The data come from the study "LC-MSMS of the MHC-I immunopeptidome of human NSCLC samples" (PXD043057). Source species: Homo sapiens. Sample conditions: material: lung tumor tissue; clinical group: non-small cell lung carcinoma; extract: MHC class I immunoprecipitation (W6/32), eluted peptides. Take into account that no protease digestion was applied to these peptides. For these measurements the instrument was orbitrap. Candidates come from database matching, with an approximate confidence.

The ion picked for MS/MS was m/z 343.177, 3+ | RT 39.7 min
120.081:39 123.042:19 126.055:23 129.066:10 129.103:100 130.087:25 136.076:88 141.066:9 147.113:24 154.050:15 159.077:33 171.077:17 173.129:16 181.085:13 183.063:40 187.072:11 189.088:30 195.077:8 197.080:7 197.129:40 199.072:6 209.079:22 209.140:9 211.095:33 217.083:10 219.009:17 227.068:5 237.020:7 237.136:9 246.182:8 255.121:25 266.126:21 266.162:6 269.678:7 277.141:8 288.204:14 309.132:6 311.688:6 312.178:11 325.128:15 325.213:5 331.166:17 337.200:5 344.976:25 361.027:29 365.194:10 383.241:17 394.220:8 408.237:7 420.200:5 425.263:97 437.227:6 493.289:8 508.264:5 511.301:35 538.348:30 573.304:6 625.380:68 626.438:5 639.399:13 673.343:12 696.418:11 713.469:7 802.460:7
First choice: SEDASIHRL 99%
Elemental formula: C42H70N14O16 | Theoretical neutral mass: 1026.5094 Da | Intensity explained: 22% | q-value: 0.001 | Residues the ladder does not order: S1-E2, R8-L9
Ions assigned:
189.088 → a2
199.072 → b2-H2O
217.083 → b2
269.678 → y4++
288.204 → y2
408.237 → y3-NH3
425.263 → y3
538.348 → y4
625.380 → y5
696.418 → y6